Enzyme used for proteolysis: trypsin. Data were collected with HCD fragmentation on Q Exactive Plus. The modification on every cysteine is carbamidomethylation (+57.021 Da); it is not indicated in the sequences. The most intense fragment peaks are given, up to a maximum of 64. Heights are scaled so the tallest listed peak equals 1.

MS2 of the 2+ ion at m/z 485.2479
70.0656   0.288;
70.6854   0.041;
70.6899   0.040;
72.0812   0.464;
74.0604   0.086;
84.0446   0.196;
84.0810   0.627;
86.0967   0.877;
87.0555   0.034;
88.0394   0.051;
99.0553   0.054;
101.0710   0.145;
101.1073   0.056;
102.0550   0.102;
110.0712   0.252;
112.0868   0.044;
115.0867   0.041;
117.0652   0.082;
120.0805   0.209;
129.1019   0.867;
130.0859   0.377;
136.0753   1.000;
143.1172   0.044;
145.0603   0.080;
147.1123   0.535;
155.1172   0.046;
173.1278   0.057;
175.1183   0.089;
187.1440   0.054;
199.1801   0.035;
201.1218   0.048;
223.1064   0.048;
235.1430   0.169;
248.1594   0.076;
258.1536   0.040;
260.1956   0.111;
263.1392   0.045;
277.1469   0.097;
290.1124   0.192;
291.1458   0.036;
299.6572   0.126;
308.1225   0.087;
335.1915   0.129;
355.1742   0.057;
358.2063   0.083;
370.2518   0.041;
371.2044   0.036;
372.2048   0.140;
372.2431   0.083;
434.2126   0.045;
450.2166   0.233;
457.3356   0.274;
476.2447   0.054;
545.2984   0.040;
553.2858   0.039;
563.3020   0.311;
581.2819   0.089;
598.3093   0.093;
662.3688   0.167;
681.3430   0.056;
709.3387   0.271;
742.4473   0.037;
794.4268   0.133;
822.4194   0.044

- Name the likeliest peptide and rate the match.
  GSYVLN[Deamidated]STK
Match probability: 99%

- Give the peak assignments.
  147.1123  y1
248.1594  y2
335.1915  y3
450.2166  y4
563.3020  y5
662.3688  y6
145.0603  b2
308.1225  b3
129.1019  y1-H2O
130.0859  y1-NH3
290.1124  b3-H2O
117.0652  a2
476.2447  parent-H2O^2
235.1430  int YV-CO
263.1392  int YV
72.0812  immonium V
74.0604  immonium T
84.0810  immonium K-NH3
86.0967  immonium L/I
101.1073  immonium K
136.0753  immonium Y

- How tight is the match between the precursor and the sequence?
  Using the theoretical m/z of 485.2480, one obtains an error of -0.2 ppm.

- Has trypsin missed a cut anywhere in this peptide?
  Missed sites: 0.

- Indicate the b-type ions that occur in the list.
  b2 and b3.

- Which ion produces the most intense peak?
  Peak m/z 136.0753 -> immonium Y: the immonium ion of tyrosine.